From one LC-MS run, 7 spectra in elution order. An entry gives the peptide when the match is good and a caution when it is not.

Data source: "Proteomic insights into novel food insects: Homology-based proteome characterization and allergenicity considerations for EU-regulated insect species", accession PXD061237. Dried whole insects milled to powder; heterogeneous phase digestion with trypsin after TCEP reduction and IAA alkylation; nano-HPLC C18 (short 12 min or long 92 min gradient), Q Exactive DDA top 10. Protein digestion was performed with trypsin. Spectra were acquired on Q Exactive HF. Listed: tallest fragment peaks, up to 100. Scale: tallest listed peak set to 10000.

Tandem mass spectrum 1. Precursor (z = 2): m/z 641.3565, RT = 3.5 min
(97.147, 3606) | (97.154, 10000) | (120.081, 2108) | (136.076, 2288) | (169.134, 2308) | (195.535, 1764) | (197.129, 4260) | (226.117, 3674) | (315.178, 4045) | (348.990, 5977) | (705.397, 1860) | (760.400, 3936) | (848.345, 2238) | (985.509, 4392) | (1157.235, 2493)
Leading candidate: VPVPQPYPVER picked at isotope +1 (0.90)
PTMs: none
Theoretical neutral mass: 1279.6925 Da
Annotated peaks: imm Y 136.076 | a(2) 169.134 | b(2) 197.129 | y(6) 760.400 | y(8) 985.509

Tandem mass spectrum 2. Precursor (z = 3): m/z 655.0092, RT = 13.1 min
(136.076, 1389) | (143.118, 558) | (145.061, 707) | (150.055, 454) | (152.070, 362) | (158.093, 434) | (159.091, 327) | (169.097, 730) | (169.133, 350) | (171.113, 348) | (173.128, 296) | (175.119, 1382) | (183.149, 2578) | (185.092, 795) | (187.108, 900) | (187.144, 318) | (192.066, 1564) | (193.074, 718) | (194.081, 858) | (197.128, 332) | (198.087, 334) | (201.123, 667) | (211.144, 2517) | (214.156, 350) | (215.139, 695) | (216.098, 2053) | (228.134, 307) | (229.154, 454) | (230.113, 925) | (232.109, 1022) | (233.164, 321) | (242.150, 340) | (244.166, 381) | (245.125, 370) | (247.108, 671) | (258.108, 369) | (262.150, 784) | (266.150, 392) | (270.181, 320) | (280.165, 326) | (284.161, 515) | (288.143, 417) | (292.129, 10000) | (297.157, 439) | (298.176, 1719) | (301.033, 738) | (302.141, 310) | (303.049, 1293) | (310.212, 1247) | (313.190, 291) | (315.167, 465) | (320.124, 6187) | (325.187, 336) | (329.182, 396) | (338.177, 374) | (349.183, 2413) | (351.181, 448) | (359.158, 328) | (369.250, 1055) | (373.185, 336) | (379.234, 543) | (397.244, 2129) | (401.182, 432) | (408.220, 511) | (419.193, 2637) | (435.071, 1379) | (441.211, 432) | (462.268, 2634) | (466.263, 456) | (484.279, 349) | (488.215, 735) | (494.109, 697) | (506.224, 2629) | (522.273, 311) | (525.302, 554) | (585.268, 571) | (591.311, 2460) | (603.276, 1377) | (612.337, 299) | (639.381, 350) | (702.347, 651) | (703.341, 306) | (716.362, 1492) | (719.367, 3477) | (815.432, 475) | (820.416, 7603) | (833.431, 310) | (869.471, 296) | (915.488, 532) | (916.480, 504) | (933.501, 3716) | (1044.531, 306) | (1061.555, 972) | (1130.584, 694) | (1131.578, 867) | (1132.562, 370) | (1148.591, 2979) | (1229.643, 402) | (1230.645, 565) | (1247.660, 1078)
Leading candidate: [Carbamidomethyl]-DFVSPIVSQLTQELSSR (0.70); or another sequence or form (0.30)
Annotated peaks: a(1) 145.061 | y(1)-NH3 158.093 | VS-H2O internal 169.097 | LS-CO internal 173.128 | y(1) 175.119 | PI-CO internal 183.149 | SP internal 185.092 | VS internal 187.108 | LT-CO internal 187.144 | LT-H2O internal 197.128 | SQ-H2O internal 198.087 | LS internal 201.123 | PI internal 211.144 | QL-CO internal 214.156 | LT internal 215.139 | SQ internal 216.098 | TQ internal 230.113 | QL internal 242.150 | y(2)-NH3 245.125 | QE internal 258.108 | y(2) 262.150 | VSP-H2O internal 266.150 | SPI-H2O internal 280.165 | VSP internal 284.161 | a(2) 292.129 | VSQ-H2O internal 297.157 | SPI internal 298.176 | PIV internal 310.212 | VSQ internal 315.167 | b(2) 320.124 | SQL internal 329.182 | y(3) 349.183 | y(6)-H2O++ 351.181 | TQE internal 359.158 | VSPI internal 397.244 | b(3)-H2O 401.182 | b(3) 419.193 | y(4) 462.268 | b(4)-H2O 488.215 | b(4) 506.224 | y(9)-H2O++ 522.273 | PIVSQ internal 525.302 | b(5)-H2O 585.268 | y(5) 591.311 | b(5) 603.276 | y(6)-NH3 702.347 | b(6) 716.362 | y(6) 719.367 | b(7) 815.432 | y(7) 820.416 | y(8)-H2O 915.488 | y(8)-NH3 916.480 | y(8) 933.501 | y(9)-NH3 1044.531 | y(9) 1061.555 | y(10)-H2O 1130.584 | y(10)-H2O M+1 1131.578 | y(10) 1148.591 | y(11)-H2O 1229.643 | y(11)-H2O M+1 1230.645 | y(11) 1247.660

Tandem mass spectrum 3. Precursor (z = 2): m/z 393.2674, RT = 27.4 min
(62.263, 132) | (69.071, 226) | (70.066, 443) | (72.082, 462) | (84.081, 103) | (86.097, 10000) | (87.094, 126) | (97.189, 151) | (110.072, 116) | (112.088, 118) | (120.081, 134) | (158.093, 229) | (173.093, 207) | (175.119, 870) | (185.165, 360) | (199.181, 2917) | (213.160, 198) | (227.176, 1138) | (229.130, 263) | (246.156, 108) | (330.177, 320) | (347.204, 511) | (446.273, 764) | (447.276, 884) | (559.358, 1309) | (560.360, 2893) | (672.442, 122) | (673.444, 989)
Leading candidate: ILLVTAR (0.99)
PTMs: none
Theoretical neutral mass: 784.5171 Da
Precursor mass error: +4.0 ppm
Annotated peaks: imm V 72.082 | imm L/I 86.097 | imm R-NH3 112.088 | y(1)-NH3 158.093 | TA internal 173.093 | y(1) 175.119 | LV-CO internal 185.165 | a(2) 199.181 | LV internal 213.160 | b(2) 227.176 | y(2)-NH3 229.130 | y(2) 246.156 | y(3)-NH3 330.177 | y(3) 347.204 | y(4) 446.273 | y(5) 559.358 | y(6) 672.442

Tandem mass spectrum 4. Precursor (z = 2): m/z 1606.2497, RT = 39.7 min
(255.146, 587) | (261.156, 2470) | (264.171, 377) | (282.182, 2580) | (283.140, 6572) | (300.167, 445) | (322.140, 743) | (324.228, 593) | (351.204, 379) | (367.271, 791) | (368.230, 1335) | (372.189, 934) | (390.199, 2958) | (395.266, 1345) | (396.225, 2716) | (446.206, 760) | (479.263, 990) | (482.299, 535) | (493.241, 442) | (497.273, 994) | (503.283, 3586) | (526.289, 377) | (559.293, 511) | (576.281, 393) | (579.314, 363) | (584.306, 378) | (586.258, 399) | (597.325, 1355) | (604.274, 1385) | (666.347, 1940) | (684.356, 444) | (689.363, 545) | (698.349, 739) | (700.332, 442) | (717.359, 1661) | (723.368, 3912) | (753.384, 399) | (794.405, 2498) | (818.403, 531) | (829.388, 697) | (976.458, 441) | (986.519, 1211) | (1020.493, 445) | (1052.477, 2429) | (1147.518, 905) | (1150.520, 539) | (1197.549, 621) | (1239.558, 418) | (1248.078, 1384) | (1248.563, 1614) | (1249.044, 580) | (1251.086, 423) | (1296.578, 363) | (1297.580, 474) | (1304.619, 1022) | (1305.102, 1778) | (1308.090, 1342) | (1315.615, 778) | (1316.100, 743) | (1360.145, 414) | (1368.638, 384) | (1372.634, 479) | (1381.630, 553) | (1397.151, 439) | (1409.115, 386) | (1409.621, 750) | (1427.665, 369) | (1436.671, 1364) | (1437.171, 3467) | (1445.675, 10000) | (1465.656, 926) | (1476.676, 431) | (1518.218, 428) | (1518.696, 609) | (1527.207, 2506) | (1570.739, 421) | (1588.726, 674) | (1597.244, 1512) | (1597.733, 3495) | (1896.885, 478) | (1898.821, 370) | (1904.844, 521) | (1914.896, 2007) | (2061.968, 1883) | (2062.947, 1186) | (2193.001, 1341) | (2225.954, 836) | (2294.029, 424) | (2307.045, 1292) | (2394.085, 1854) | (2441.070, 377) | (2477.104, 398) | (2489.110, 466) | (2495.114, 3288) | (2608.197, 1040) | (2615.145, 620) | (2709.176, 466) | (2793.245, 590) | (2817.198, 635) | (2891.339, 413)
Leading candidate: APILSDSSCKSAYP[Oxidation]GQITSNMFCAGYLEGGK (0.70); or APILSDSSCKSAYPGQITSNM[Oxidation]FCAGYLEGGK (0.20)
Annotated peaks under the best match: y(3) 261.156 | b(3)-H2O 264.171 | b(3) 282.182 | SAY internal 322.140 | PIL internal 324.228 | a(4) 367.271 | y(4)-H2O 372.189 | y(4) 390.199 | b(4) 395.266 | b(5) 482.299 | y(5) 503.283 | PILSD internal 526.289 | b(6)-H2O 579.314 | b(6) 597.325 | y(6) 666.347 | b(7) 684.356 | y(7) 723.368 | b(8)-H2O 753.384 | y(8) 794.405 | y(25)++ 1308.090 | y(27)++ 1409.115 | y(27)++ M+1 1409.621 | b(14) 1436.671 | y(28)++ 1465.656 | b(15)-NH3 1476.676 | p-H2O++ 1597.244 | p-NH3++ 1597.733 | b(24) 2489.110 | y(25) 2615.145 | y(27) 2817.198

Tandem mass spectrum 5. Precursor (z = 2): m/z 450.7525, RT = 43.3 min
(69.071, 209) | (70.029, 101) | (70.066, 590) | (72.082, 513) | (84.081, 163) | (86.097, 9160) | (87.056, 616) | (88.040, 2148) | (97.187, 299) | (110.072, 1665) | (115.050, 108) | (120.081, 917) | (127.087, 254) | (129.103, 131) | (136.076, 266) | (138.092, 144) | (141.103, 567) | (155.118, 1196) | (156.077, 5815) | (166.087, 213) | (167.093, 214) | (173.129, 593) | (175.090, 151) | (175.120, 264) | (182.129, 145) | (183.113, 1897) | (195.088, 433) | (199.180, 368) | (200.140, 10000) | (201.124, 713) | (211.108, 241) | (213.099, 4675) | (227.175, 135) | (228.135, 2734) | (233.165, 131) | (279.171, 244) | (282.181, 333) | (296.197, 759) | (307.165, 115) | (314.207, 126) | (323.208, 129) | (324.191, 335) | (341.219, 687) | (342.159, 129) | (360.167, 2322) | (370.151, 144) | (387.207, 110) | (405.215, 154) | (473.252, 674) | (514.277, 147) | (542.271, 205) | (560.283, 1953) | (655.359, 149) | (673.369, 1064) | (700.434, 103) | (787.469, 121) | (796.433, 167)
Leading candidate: NLISLFGH (0.99)
PTMs: none
Theoretical neutral mass: 899.4865 Da
Precursor mass error: +4.4 ppm
Annotated peaks: imm L/I 86.097 | a(1) 87.056 | imm H 110.072 | imm F 120.081 | y(1) 156.077 | IS-CO internal 173.129 | IS-H2O internal 183.113 | y(2)-H2O 195.088 | LI-CO internal 199.180 | a(2) 200.140 | IS internal 201.124 | b(2)-NH3 211.108 | y(2) 213.099 | LI internal 227.175 | b(2) 228.135 | LIS-H2O internal 296.197 | LIS internal 314.207 | b(3)-H2O 323.208 | b(3)-NH3 324.191 | b(3) 341.219 | y(3)-H2O 342.159 | y(3) 360.167 | SLFG internal 405.215 | y(4) 473.252 | y(5)-H2O 542.271 | y(5) 560.283 | y(6)-H2O 655.359 | y(6) 673.369

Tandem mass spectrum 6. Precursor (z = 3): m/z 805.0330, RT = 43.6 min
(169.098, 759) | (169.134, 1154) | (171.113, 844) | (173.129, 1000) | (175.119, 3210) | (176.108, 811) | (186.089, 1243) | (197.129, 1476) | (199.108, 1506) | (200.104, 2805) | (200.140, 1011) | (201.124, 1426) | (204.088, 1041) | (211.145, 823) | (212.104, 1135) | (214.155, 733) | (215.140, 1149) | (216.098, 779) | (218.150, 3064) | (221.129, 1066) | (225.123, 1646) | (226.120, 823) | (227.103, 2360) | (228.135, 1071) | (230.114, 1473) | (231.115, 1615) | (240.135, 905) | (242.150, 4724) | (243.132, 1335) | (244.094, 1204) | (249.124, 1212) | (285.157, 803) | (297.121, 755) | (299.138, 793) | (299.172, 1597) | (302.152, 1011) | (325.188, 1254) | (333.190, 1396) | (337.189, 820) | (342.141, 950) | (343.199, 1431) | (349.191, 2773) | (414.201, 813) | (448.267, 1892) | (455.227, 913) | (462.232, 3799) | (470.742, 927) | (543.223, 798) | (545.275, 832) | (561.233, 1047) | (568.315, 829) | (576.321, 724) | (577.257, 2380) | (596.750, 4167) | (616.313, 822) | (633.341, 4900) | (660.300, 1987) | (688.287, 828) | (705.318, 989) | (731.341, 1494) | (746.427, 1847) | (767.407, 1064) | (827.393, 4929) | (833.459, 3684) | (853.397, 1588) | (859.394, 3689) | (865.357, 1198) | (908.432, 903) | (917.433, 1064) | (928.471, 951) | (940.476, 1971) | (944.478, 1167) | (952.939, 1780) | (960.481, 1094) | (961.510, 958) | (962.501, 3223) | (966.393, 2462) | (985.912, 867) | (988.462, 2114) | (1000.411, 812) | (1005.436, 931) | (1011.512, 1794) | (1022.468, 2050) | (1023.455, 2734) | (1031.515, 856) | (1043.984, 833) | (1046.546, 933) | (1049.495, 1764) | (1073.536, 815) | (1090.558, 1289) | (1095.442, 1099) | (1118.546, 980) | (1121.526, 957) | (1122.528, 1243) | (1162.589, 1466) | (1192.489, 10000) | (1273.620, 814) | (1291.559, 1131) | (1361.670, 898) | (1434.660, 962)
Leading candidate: DPNSFVAQYVVPETC[Carbamidomethyl]QDESAR picked at isotope +1 (0.90)
PTMs: carbamidomethylation on C15
Theoretical neutral mass: 2411.0700 Da
Annotated peaks: y(1) 175.119 | a(3) 299.138 | VAQ internal 299.172 | y(3) 333.190 | y(4) 462.232 | b(5)-H2O 543.223 | PNSFV internal 545.275 | b(5) 561.233 | y(5) 577.257 | y(10)++ 596.750 | PNSFVA internal 616.313 | b(6) 660.300 | y(6)-NH3 688.287 | y(6) 705.318 | b(7) 731.341 | b(8) 859.394 | y(7) 865.357 | y(16)-H2O++ 917.433 | y(8) 966.393 | b(9)-NH3 1005.436 | b(9) 1022.468 | y(9) 1095.442 | b(10) 1121.526 | b(10) M+1 1122.528 | y(10) 1192.489 | y(11) 1291.559

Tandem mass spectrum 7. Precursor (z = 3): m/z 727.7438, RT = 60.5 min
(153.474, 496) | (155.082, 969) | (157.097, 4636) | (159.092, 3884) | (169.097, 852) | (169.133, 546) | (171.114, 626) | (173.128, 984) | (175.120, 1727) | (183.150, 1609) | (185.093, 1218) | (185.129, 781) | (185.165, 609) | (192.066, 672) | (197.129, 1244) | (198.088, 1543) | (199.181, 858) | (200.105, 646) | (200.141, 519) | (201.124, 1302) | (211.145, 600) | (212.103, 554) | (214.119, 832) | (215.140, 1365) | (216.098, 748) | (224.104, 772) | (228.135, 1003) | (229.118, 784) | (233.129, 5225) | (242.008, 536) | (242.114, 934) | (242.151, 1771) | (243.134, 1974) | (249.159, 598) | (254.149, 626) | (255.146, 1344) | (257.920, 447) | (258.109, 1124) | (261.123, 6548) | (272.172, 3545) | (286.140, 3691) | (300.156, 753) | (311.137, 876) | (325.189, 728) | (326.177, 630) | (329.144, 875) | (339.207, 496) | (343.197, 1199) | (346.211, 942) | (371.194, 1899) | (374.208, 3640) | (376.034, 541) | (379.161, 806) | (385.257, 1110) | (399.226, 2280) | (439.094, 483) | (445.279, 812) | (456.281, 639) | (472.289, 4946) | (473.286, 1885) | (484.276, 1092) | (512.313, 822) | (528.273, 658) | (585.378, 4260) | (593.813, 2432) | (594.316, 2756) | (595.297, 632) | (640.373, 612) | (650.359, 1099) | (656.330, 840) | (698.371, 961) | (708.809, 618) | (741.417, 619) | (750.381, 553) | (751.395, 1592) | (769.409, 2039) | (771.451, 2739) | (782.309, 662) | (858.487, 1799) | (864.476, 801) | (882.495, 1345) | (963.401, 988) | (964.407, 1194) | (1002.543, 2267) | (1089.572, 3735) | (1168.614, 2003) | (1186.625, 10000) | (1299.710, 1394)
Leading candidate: GVELLEGAILPSGSSWLSLPR (0.99)
PTMs: none
Theoretical neutral mass: 2180.1841 Da
Precursor mass error: +11.7 ppm
Annotated peaks: b(2) 157.097 | imm W 159.092 | LS-CO internal 173.128 | y(1) 175.120 | LP-CO internal 183.150 | PS internal 185.093 | AI internal 185.129 | LS internal 201.124 | LP internal 211.145 | EL-CO internal 215.140 | PSG-H2O internal 224.104 | y(4)-NH3++ 228.135 | VE internal 229.118 | PSG internal 242.114 | GAI internal 242.151 | EL internal 243.134 | y(2)-NH3 255.146 | EGA internal 258.109 | y(2) 272.172 | b(3) 286.140 | LEG internal 300.156 | PSGS internal 329.144 | LEGA internal 371.194 | y(3) 385.257 | b(4) 399.226 | y(4) 472.289 | b(5) 512.313 | y(5) 585.378 | y(11)++ 593.813 | y(11)++ M+1 594.316 | y(12)++ 650.359 | b(7) 698.371 | a(8) 741.417 | b(8)-H2O 751.395 | b(8) 769.409 | y(6) 771.451 | y(7) 858.487 | b(9) 882.495 | y(9) 1002.543 | y(10) 1089.572 | y(11)-H2O 1168.614 | y(11) 1186.625 | y(12) 1299.710